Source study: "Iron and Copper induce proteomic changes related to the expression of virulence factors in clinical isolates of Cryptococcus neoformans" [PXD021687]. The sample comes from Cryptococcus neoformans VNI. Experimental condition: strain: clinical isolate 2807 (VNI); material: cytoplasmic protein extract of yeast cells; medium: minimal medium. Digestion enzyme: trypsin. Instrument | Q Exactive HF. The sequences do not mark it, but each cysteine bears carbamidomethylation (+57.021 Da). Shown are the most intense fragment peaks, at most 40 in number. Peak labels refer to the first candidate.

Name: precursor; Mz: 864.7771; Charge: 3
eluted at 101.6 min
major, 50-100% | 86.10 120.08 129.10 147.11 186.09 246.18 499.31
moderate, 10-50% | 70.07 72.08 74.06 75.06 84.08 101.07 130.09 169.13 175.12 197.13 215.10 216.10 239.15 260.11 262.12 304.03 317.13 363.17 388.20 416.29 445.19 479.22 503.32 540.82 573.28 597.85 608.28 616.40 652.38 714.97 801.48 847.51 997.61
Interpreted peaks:
- 147.11: y1 +K
- 74.06: y1 2+
- 246.18: y2 +V
- 416.29: y4 +GI
- 503.32: y5 +S
- 616.40: y6 +L
- 801.48: y8 +GQ
- 997.61: y10 +PV
- 499.31: y10 2+
- 186.09: b2 +GQ
- 317.13: b3 +M
- 445.19: b4 +Q
- 573.28: b5 +K
- 129.10: y1-H2O
- 130.09: y1-NH3
- 540.82: y11-H2O 2+
- 597.85: y12-H2O 2+
- 608.28: b11-H2O 2+
- 169.13: internal-PV-CO
- 197.13: internal-PV
- 216.10: internal-NT
- 260.11: internal-QM
- 262.12: internal-FN
- 363.17: internal-TFN
- 388.20: internal-MQK
- 70.07: P immonium
- 72.08: V immonium
- 84.08: K-NH3 immonium
- 86.10: L/I immonium
- 101.07: Q immonium
- 120.08: F immonium
Assignment: GQMQKPFEDATFNTPVGQLSGIVK (fairly confident, 90%)
Modified residues: none | Formula: C115H182N30O36S | Precursor mass error: +1.6 ppm | Cleavages seen: 11 of 23 | Protein match: Peptidyl-prolyl cis-trans isomerase (CNAG_01839, J9VZF4) | Protein positions: 143-166 | Observed mass: 2591.309 Da | Stretches of unproven order: G1-Q2, P6-T14, P15-V16, G17-Q18, G21-I22